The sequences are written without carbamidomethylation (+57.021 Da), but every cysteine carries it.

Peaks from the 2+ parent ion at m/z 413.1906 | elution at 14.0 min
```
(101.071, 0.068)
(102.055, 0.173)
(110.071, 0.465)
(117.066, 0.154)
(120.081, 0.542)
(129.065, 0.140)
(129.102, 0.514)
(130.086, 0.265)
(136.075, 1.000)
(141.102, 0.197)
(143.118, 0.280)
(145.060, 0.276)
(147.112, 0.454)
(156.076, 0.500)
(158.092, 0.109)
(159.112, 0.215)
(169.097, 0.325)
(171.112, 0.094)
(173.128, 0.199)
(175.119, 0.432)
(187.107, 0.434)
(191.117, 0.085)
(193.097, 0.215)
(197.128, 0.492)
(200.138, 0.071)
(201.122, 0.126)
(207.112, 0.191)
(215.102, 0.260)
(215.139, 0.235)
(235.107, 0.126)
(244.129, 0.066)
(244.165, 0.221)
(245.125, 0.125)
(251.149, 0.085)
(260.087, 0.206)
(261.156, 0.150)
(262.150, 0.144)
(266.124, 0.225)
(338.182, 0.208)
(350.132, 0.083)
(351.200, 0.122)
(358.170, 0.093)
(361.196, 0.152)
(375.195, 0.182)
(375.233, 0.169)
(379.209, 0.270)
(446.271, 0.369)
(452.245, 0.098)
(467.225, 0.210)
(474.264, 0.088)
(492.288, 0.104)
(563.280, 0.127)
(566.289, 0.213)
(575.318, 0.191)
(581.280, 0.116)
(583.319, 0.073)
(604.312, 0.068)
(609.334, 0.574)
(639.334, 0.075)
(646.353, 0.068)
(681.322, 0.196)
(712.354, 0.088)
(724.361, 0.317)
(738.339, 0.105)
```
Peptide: SGDVEYR - almost certain, 99%
Backbone bonds with an ion: 6 of 6
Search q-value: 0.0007
Observed mass: 824.367 Da
Stretches of unproven order: none
Peak assignments:
  175.119 y1 +R
  338.182 y2 +Y
  467.225 y3 +E
  566.289 y4 +V
  681.322 y5 +D
  738.339 y6 +G
  145.060 b2 +SG
  260.087 b3 +D
  158.092 y1-17
  117.066 a2
  102.055 E immonium
  136.075 Y immonium

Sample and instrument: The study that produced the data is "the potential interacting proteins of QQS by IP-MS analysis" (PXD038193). The biological source of the sample is Arabidopsis thaliana. Digestion protease: trypsin. Instrument and fragmentation method: LTQ, HCD.